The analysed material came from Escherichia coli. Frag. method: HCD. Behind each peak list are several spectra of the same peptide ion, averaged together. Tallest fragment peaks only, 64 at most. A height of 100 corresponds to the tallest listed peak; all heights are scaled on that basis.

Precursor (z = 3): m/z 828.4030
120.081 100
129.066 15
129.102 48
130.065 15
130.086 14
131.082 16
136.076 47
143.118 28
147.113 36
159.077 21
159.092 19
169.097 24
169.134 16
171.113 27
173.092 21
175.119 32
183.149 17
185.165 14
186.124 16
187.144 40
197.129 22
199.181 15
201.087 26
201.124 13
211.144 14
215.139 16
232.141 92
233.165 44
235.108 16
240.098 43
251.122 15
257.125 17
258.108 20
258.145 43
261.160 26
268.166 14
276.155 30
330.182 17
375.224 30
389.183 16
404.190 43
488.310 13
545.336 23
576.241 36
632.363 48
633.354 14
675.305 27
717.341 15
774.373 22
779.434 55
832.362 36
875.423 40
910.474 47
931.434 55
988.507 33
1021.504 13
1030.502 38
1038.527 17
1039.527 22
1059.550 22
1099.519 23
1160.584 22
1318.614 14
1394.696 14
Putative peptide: AMTYHLDVVSAEQQMFSGLVEK
Match confidence: 70%
Not ruled out: [+71.0371]-MTYHLDVVSAEQQMFSGLVEK, probability 20%
Fragment matches under the best match: 120.08: imm F, 129.10: y1-H2O, 130.07: y2-NH3++, 130.09: y1-NH3, 131.08: int SA-CO, 136.08: imm Y, 143.12: int GL-CO, 147.11: y1, 159.08: int SA, 171.11: int GL, 173.09: int AE-CO, 201.09: int AE, 235.11: int FS, 240.10: int EQ-H2O, 257.13: int QQ, 258.11: int EQ, 258.15: y2-H2O, 276.16: y2, 375.22: y3, 488.31: y4, 545.34: y5, 632.36: y6, 717.34: b6, 779.43: y7, 832.36: b7, 875.42: y16-NH3++, 910.47: y8, 931.43: b8, 1021.50: y9-NH3, 1030.50: b9, 1038.53: y9, 1039.53: y9 isotope, 1099.52: b10-H2O